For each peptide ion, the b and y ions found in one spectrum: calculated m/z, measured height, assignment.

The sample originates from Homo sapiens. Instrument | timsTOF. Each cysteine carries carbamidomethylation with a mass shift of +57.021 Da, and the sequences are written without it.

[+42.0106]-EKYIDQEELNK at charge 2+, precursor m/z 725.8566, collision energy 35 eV
261.156 (90) y2;
300.155 (67) b2;
374.240 (93) y3;
463.219 (43) b3;
503.282 (40) y4;
691.330 (28) b5;
760.384 (50) y6;
875.411 (100) y7;
948.431 (74) b7;
988.495 (77) y8;
1077.474 (44) b8;
1151.558 (38) y9;
1190.558 (27) b9

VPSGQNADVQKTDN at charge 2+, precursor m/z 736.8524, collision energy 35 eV
469.241 (83) b5;
583.283 (68) b6;
704.357 (46) y6;
769.348 (61) b8;
819.384 (49) y7;
868.416 (71) b9;
890.421 (100) y8;
996.474 (31) b10;
1276.576 (53) y12;
1373.629 (55) y13

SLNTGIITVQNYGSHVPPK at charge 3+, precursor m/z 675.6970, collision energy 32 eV
341.218 (86) y3;
440.287 (83) y4;
563.786 (74) y10++;
577.346 (100) y5;
613.320 (86) y11++;
663.844 (84) y12++;
720.386 (88) y13++;
721.399 (46) y7;
776.928 (81) y14++;
800.451 (34) b8;
805.438 (83) y15++;
855.962 (43) y16++;
884.462 (74) y8;
912.984 (84) y17++;
998.505 (87) y9;
1225.632 (42) y11;
1326.680 (29) y12

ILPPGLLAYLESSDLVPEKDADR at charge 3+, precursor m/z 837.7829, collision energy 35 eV
227.175 (26) b2;
324.228 (20) b3;
361.183 (34) y3;
415.704 (100) y7++;
476.210 (31) y4;
591.386 (16) b6;
604.305 (31) y5;
733.348 (24) y6;
830.400 (21) y7;
904.439 (27) y16++;
960.981 (14) y17++;
1046.034 (56) y19++;
1094.560 (24) y20++;
1111.601 (22) b21++;
1143.087 (63) y21++;
1244.612 (30) y11

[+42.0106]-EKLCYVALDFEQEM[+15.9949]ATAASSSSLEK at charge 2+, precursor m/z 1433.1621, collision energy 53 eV
389.239 (100) y3;
563.304 (46) y5;
650.336 (93) y6;
737.368 (27) y7;
808.405 (95) y8;
879.442 (36) y9

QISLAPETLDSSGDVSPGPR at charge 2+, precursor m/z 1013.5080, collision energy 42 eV
513.278 (68) y5;
513.303 (47) b5;
739.398 (98) b7;
840.446 (26) b8;
871.427 (48) y9;
953.530 (66) b9;
958.459 (100) y10;
1073.486 (34) y11;
1186.570 (24) y12;
1242.621 (49) b12;
1513.713 (50) y15;
1513.738 (56) b15

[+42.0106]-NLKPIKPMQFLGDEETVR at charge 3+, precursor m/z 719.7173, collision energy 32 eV
270.145 (37) b2;
398.240 (85) b3;
504.278 (36) y4;
533.264 (82) y9++;
546.815 (100) b9++;
597.293 (99) y10++;
633.320 (14) y5;
748.347 (30) y6;
762.916 (83) b13++;
775.388 (93) y13++;
805.369 (38) y7;
880.456 (70) y15++;
918.453 (72) y8;
944.503 (49) y16++;
1065.521 (55) y9;
1092.623 (39) b9;
1239.692 (32) b10;
1324.620 (36) y11;
1421.673 (22) y12

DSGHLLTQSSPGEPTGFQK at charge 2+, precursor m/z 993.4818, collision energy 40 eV
510.231 (79) b5;
623.315 (100) b6;
677.362 (57) y6;
1134.543 (34) y11;
1476.733 (43) y14

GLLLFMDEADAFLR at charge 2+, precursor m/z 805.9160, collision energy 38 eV
284.197 (100) b3;
288.203 (15) y2;
397.281 (54) b4;
435.271 (27) y3;
506.309 (37) y4;
544.349 (39) b5;
621.336 (15) y5;
675.390 (12) b6;
692.373 (54) y6;
821.415 (23) y7;
919.459 (14) b8;
936.442 (52) y8;
1067.483 (65) y9;
1105.523 (18) b10;
1176.561 (14) b11;
1214.551 (37) y10;
1327.635 (9) y11;
1436.713 (13) b13

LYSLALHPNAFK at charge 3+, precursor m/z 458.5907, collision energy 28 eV
277.155 (10) b2;
288.661 (21) y5++;
294.181 (11) y2;
357.190 (10) y6++;
364.187 (14) b3;
365.218 (16) y3;
413.732 (24) y7++;
448.255 (6) b8++;
449.251 (11) y8++;
477.271 (20) b4;
479.261 (52) y4;
505.793 (17) y9++;
548.308 (12) b5;
549.309 (12) y10++;
576.314 (100) y5;
713.373 (13) y6;
826.457 (24) y7;
897.494 (24) y8;
1010.578 (14) y9